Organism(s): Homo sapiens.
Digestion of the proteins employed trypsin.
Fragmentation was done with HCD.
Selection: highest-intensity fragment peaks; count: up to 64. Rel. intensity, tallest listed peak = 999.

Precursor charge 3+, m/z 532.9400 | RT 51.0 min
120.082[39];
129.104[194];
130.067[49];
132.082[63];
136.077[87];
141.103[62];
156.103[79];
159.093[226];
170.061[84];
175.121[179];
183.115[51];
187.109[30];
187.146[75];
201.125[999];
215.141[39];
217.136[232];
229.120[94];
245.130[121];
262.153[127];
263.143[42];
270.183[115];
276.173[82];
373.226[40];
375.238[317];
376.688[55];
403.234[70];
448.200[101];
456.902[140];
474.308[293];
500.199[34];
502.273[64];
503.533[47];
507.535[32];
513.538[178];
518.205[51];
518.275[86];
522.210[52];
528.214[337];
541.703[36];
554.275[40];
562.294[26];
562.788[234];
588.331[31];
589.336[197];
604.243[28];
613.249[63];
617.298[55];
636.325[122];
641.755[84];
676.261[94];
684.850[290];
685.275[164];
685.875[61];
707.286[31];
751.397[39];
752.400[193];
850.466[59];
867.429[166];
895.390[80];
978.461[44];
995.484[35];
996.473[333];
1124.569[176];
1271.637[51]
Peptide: DIPFKEN[+0.9840]YDVLSR
Confidence: secure
Modifications: deamidation on N7 | Chemical formula: C72H109N17O24 | Precursor mass error: +9.4 ppm | Cleavages seen: 11 of 12 | Measured neutral mass: 1595.798 Da | Order taken from the database: D1-I2
Peak assignments: 120.082 F immonium, 136.077 Y immonium, 175.121 y1, 201.125 a2, 229.120 b2, 245.130 y2-NH3, 262.153 y2, 276.173 int. FK, 373.226 int. PFK, 375.238 y3, 456.902 y11+++, 474.308 y4, 502.273 int. PFKE, 554.275 y9-NH3++, 562.788 y9++, 589.336 y5, 617.298 int. PFKEN[+0.9840], 636.325 y10++, 684.850 y11++, 752.400 y6, 867.429 y7, 978.461 y8-H2O, 996.473 y8, 1124.569 y9, 1271.637 y10